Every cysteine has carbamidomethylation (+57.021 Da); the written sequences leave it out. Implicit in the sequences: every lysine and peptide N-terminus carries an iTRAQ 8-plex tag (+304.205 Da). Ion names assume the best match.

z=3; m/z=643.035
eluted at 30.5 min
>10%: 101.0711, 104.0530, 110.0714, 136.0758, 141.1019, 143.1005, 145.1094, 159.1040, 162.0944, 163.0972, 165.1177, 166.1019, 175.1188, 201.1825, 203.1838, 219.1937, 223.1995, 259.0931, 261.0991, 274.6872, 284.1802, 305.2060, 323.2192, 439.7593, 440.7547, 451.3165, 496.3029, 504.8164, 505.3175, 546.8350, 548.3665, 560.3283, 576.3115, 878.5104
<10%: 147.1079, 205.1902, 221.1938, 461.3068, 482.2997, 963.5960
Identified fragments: 101.0711 = imm Q; 104.0530 = imm M; 274.6872 = y2(2+); 439.7593 = b5(2+); 451.3165 = y1; 461.3068 = b1; 496.3029 = b6(2+); 548.3665 = y2; 560.3283 = b7(2+); 878.5104 = b5
Putative peptide: RGVFNIQMEPK, 95%
Formula: C72[13C]14H143N23[15N]2O22S
Calculated monoisotopic mass: 1926.0971 Da
Share of listed intensity explained: 43%
Organism: Ctenopharyngodon idella
Order not fixed by the main ion series: G2-N5, M8-E9

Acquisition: Digestion of the proteins employed trypsin. The instrument was Q Exactive.